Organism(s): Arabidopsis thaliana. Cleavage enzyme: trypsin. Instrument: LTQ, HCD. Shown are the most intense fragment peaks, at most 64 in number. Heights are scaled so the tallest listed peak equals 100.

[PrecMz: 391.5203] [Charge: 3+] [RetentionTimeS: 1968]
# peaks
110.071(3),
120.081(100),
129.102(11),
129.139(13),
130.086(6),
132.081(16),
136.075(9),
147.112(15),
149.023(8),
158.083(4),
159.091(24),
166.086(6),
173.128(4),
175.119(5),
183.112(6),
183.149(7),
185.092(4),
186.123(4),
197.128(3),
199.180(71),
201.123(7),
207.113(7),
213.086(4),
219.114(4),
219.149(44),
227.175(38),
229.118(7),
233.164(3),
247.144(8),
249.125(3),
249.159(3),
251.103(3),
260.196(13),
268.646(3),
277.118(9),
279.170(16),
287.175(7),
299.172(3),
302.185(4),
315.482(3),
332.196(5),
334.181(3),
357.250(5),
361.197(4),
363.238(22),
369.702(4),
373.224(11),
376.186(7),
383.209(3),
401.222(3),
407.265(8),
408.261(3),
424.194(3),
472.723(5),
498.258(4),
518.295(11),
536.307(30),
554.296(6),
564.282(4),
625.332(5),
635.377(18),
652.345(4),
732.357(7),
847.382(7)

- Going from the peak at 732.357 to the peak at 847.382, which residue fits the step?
  The distance between the peaks is 115.025, which fits the residue mass of aspartate (D), 115.027.

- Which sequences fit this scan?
  - LDPDSFHWR, 99%

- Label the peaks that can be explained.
  imm H at 110.071; imm F at 120.081; imm W at 159.091; y1 at 175.119; a2 at 201.123; b2 at 229.118; y7 3+ at 315.482; y2 at 361.197; y6 2+ at 424.194; y7 2+ at 472.723; y3 at 498.258; y5 at 732.357; y6 at 847.382